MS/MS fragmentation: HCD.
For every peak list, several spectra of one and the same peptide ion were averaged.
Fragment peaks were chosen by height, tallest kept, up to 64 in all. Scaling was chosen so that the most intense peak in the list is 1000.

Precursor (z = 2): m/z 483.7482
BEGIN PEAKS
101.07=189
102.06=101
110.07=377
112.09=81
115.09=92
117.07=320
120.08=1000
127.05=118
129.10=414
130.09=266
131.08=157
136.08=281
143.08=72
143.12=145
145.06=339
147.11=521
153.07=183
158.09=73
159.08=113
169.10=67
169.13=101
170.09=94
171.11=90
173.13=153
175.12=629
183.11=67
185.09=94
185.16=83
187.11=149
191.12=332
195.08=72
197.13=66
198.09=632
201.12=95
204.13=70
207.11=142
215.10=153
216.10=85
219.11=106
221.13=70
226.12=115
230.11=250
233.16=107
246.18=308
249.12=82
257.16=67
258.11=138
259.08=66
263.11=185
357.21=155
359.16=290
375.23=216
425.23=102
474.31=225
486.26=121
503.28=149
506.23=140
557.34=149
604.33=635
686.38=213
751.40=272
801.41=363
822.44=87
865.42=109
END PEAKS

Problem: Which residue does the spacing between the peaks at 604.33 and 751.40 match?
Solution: Subtraction gives 147.07, which matches the residue mass of phenylalanine (F) (147.07).

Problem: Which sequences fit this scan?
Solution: GSAFTQEVK
Posterior probability: 0.99
Next best: none

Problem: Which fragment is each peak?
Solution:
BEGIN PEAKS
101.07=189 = imm. Q
102.06=101 = imm. E
110.07=377 = ?
112.09=81 = ?
115.09=92 = ?
117.07=320 = a2
120.08=1000 = imm. F
127.05=118 = b2-H2O
129.10=414 = y1-H2O
130.09=266 = y1-NH3
131.08=157 = SA-CO internal
136.08=281 = ?
143.08=72 = ?
143.12=145 = ?
145.06=339 = b2
147.11=521 = y1
153.07=183 = ?
158.09=73 = ?
159.08=113 = SA internal
169.10=67 = ?
169.13=101 = ?
170.09=94 = ?
171.11=90 = ?
173.13=153 = ?
175.12=629 = ?
183.11=67 = ?
185.09=94 = ?
185.16=83 = ?
187.11=149 = ?
191.12=332 = AF-CO internal
195.08=72 = ?
197.13=66 = ?
198.09=632 = b3-H2O
201.12=95 = ?
204.13=70 = ?
207.11=142 = ?
215.10=153 = ?
216.10=85 = b3
219.11=106 = AF internal
221.13=70 = FT-CO internal
226.12=115 = ?
230.11=250 = TQ internal
233.16=107 = ?
246.18=308 = y2
249.12=82 = FT internal
257.16=67 = ?
258.11=138 = QE internal
259.08=66 = ?
263.11=185 = ?
357.21=155 = y3-H2O
359.16=290 = TQE internal
375.23=216 = y3
425.23=102 = ?
474.31=225 = ?
486.26=121 = y4-NH3
503.28=149 = y4
506.23=140 = FTQE internal
557.34=149 = ?
604.33=635 = y5
686.38=213 = ?
751.40=272 = y6
801.41=363 = ?
822.44=87 = y7
865.42=109 = ?
END PEAKS

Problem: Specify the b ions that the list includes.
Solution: b2 and b3.